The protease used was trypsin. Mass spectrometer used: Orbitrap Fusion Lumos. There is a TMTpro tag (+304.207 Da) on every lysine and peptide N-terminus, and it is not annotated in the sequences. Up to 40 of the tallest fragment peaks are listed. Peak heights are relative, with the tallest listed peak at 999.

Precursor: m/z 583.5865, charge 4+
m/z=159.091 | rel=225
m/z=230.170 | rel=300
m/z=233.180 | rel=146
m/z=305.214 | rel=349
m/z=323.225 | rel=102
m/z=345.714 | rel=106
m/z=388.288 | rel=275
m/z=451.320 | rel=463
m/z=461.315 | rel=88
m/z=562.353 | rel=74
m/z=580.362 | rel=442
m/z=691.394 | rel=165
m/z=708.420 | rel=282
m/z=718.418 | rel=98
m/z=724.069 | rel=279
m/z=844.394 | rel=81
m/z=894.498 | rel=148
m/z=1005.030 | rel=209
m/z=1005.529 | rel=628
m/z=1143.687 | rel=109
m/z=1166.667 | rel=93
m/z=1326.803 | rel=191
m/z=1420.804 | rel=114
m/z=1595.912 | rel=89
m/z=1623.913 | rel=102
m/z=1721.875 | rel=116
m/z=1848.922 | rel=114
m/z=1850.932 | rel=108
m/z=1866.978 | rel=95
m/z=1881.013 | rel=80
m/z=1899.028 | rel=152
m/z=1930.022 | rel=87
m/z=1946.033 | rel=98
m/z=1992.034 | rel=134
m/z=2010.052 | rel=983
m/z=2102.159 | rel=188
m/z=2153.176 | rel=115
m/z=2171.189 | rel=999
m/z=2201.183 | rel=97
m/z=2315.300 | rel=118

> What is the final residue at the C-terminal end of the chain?
Lysine, symbol K.

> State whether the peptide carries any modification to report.
No, there is none to report.

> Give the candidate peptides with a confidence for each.
RQETADKWQEK
Match confidence: high, 99%

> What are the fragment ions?
1005.529 (b6) | 451.320 (y1) | 580.362 (y2) | 305.214 (whole tag) | 708.420 (y3) | 159.091 (imm(W)) | 1326.803 (y5) | 691.394 (y3-NH3) | 894.498 (y4) | 1420.804 (b7-NH3) | 1623.913 (b8) | 718.418 (b3) | 1595.912 (y8-H2O) | 461.315 (b1) | 1881.013 (b10) | 562.353 (y2-H2O)

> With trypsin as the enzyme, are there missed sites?
2 skipped, after R1 and K7.

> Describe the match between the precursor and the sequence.
Referenced to the computed m/z of 583.5864, the error is +0.2 ppm.